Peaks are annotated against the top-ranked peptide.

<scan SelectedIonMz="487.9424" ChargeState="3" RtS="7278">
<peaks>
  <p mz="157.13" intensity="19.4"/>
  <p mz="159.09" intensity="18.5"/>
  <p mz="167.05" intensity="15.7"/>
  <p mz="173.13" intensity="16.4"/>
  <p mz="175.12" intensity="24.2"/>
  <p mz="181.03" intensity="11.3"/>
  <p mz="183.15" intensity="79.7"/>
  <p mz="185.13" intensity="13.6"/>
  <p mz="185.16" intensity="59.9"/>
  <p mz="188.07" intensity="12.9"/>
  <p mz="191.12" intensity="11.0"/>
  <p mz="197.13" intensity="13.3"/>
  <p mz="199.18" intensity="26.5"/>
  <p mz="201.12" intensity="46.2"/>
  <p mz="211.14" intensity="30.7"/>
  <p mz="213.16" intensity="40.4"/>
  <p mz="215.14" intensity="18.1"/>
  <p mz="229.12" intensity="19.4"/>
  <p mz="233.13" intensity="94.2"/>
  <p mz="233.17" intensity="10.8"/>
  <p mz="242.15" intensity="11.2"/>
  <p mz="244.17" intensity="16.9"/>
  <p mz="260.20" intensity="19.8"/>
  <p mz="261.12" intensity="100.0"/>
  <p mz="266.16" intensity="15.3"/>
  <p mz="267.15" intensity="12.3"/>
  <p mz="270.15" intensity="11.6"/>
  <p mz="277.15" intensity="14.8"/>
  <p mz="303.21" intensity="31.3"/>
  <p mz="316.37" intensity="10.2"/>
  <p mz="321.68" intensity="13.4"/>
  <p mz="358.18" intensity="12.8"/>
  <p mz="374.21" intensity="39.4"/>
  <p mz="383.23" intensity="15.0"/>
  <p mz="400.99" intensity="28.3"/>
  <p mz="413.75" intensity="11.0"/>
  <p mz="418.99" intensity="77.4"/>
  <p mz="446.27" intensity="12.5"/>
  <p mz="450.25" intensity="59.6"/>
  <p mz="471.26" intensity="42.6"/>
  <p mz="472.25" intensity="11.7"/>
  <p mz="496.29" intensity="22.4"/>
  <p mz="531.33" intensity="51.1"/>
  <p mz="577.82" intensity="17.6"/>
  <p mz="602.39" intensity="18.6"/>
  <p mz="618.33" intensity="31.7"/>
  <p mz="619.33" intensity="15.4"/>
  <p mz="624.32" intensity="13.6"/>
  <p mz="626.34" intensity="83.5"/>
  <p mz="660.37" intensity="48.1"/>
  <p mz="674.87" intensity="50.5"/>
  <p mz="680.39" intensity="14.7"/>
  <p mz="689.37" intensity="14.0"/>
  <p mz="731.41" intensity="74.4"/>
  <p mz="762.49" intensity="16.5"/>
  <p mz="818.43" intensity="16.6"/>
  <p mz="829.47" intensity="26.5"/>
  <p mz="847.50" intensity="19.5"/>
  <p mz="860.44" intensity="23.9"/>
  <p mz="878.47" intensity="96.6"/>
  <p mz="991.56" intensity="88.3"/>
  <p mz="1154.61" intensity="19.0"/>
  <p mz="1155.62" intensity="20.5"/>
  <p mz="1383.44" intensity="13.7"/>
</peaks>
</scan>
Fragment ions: y2 +RK (303.21), y4 +LD (531.33), y4(2+) (266.16), y5 +E (660.37), y7 +FA (878.47), y8 +L (991.56), y8(2+) (496.29), y9 +Y (1154.61), y9(2+) (577.82), y10(2+) +P (626.34), y11(2+) +P (674.87), y11(3+) (450.25), b2 +LP (211.14), b4 +PY (471.26), b6 +LF (731.41), y5-H2O(2+) (321.68), a2 (183.15), internal PPY (358.18), internal PYL (374.21), internal PPYLFA (689.37), y9 isotope (1155.62)
First choice: LPPYLFAELDRK, 99%
Molecular formula: C70H108N16O18 | Mass error: +1.8 ppm | Share of listed intensity explained: 47% | Bonds covered: 9 of 11 | Protein: LL-diaminopimelate aminotransferase (dapL, O66630) | Location: 11-22 | Termini: one end was not made by the enzyme | Order not shown by the fragments: L9-D10, R11-K12

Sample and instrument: Sample organism: Aquifex aeolicus. The digestion used trypsin. Instrument and fragmentation method: Q Exactive, HCD.